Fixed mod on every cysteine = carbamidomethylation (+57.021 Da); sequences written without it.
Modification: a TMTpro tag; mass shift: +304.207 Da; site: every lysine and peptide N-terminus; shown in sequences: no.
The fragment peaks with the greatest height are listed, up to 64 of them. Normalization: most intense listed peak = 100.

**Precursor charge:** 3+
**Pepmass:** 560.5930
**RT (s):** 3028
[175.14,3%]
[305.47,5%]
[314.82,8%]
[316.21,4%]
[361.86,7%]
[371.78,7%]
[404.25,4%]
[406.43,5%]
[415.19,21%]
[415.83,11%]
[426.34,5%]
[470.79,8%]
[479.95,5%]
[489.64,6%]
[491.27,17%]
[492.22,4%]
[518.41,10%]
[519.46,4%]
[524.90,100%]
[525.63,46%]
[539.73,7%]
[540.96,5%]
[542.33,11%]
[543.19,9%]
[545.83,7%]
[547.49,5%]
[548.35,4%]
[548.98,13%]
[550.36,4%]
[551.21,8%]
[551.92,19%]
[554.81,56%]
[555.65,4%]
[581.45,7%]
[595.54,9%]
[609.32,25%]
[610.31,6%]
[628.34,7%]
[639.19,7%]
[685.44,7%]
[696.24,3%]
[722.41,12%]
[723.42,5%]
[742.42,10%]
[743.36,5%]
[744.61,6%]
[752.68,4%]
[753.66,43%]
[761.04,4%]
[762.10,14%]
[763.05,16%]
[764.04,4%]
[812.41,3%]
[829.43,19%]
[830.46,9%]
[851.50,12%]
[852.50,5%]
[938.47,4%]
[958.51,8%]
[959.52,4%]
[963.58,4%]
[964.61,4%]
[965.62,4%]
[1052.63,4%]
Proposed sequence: GSCLESGGHSNDR 0.99
Calculated mass: 1678.7654 Da; Error: -4.9 ppm; Bonds covered: 9 of 12; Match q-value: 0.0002; Protein's organism: Homo sapiens; Observed mass: 1678.757 Da; Order not shown by the fragments: G1-C3, N11-D12
Interpreted peaks:
554.81 → precursor-H2O 3+
753.66 → b12 2+
609.32 → b3
415.19 → y8 2+
829.43 → y8
491.27 → y4
722.41 → b4
851.50 → b5
742.42 → y7
830.46 → y8 M+1
595.54 → b9 2+
958.51 → y9
581.45 → a3
371.78 → y7 2+
685.44 → y6
628.34 → y5
743.36 → y7 M+1
723.42 → b4 M+1
852.50 → b5 M+1
479.95 → y9 2+
1052.63 → b8
959.52 → y9 M+1
492.22 → y4 M+1
404.25 → y3
938.47 → b6
175.14 → y1
812.41 → y8-NH3

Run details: Source species: Homo sapiens. Enzyme: trypsin. The peptide ions were fragmented by CID; the mass spectrometer was Orbitrap Fusion. Expect fragment mass errors of up to 0.5 m/z.